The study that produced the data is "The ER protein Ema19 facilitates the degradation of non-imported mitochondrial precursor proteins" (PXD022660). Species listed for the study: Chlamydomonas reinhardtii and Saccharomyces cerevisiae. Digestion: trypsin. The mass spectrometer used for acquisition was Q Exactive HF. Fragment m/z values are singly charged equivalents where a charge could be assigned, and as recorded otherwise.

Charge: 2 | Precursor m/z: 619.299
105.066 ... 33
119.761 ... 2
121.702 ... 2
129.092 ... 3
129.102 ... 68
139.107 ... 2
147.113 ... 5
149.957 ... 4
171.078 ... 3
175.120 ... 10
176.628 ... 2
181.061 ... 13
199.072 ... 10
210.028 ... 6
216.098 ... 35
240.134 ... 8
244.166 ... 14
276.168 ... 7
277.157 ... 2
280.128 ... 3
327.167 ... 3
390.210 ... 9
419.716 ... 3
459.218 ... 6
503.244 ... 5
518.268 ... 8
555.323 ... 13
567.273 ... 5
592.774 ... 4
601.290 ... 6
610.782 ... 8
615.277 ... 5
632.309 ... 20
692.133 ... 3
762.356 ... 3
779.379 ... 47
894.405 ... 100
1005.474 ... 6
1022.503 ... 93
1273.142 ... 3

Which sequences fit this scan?
  SQKDFNQNTR (prob. 99%)

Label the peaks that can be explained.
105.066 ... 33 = ?
119.761 ... 2 = ?
121.702 ... 2 = ?
129.092 ... 3 = ?
129.102 ... 68 = ?
139.107 ... 2 = ?
147.113 ... 5 = ?
149.957 ... 4 = ?
171.078 ... 3 = ?
175.120 ... 10 = y1
176.628 ... 2 = ?
181.061 ... 13 = ?
199.072 ... 10 = b2-NH3
210.028 ... 6 = ?
216.098 ... 35 = b2
240.134 ... 8 = ?
244.166 ... 14 = ?
276.168 ... 7 = y2
277.157 ... 2 = ?
280.128 ... 3 = ?
327.167 ... 3 = b3-NH3
390.210 ... 9 = y3
419.716 ... 3 = ?
459.218 ... 6 = b4
503.244 ... 5 = y8-NH3++
518.268 ... 8 = y4
555.323 ... 13 = ?
567.273 ... 5 = y9-NH3++
592.774 ... 4 = ?
601.290 ... 6 = ?
610.782 ... 8 = p-NH3++
615.277 ... 5 = y5-NH3
632.309 ... 20 = y5
692.133 ... 3 = ?
762.356 ... 3 = y6-NH3
779.379 ... 47 = y6
894.405 ... 100 = y7
1005.474 ... 6 = y8-NH3
1022.503 ... 93 = y8
1273.142 ... 3 = ?

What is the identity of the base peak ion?
m/z 894.405 corresponds to y7, i.e. the last 7 residues (DFNQNTR), charge 1+.

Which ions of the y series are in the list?
y1, y2, y3, y4, y5, y6, y7 and y8.

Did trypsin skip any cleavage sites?
Uncut after K3; total 1.